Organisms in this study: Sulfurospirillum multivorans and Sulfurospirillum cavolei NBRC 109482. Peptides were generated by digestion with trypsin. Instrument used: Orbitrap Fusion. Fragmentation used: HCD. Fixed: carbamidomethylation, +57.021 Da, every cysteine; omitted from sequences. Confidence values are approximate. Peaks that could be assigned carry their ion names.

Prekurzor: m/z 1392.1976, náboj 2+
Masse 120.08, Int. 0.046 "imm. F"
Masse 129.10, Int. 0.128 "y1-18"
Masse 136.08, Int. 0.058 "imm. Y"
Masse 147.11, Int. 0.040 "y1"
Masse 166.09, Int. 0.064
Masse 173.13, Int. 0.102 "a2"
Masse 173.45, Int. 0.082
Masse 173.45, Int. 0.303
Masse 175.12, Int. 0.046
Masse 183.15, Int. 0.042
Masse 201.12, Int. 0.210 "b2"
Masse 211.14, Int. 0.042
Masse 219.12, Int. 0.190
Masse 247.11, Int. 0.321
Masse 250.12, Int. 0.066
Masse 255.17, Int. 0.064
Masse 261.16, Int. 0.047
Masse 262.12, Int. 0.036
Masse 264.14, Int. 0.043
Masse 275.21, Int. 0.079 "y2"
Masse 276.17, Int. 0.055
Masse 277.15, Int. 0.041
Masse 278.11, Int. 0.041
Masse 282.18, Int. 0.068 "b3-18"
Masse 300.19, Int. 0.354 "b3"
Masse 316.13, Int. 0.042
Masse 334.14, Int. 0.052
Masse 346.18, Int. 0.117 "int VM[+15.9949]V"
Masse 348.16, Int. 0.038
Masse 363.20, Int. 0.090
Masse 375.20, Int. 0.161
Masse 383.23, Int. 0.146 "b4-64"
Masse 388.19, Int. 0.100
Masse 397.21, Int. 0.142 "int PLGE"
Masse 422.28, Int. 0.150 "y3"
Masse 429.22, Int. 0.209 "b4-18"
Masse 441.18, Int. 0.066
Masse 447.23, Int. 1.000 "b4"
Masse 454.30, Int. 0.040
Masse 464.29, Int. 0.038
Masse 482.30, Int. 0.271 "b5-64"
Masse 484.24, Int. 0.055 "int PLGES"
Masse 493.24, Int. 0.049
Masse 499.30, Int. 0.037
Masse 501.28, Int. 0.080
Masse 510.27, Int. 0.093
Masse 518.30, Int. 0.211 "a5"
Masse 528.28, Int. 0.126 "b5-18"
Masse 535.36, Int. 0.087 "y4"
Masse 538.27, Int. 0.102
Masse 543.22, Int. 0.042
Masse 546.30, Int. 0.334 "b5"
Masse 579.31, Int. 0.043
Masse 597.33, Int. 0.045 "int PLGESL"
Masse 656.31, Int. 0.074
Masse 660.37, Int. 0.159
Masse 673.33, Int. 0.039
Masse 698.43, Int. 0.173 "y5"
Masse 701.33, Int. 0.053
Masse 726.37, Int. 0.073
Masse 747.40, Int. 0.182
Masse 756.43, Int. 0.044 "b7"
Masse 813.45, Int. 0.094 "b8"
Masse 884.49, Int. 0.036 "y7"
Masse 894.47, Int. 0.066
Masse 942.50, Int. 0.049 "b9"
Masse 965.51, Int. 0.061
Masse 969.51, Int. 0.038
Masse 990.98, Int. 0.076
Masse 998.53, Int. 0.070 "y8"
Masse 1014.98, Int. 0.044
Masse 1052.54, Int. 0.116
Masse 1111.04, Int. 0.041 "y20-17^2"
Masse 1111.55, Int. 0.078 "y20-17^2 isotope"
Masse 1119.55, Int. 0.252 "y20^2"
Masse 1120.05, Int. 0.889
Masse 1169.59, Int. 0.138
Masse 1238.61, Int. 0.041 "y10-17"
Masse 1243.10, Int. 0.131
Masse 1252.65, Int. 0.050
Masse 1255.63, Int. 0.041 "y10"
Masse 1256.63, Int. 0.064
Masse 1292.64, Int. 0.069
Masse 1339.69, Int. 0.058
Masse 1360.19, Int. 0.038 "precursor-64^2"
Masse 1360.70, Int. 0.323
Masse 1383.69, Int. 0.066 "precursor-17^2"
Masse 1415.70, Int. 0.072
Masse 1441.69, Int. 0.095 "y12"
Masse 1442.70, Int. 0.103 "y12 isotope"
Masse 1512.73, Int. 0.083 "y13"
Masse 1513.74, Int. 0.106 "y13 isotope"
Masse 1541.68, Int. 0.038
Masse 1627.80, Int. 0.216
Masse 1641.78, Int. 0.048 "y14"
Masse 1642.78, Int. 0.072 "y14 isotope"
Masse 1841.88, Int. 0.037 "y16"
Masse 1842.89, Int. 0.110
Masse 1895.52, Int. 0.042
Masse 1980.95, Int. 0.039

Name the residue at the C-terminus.
Lysine (K)

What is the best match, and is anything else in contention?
{"SLVM[+15.9949]VPLGESLEAGEQENADYLFKK": "99%"}

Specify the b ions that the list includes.
b2, b3, b4, b5, b7, b8 and b9.

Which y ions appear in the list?
y1, y2, y3, y4, y5, y7, y8, y10, y12, y13, y14, y16 and y20.

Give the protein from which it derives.
Pyruvate-ferredoxin/flavodoxin oxidoreductase (por, A0AA86AQI5, Sulfurospirillum multivorans), residues 767 to 791.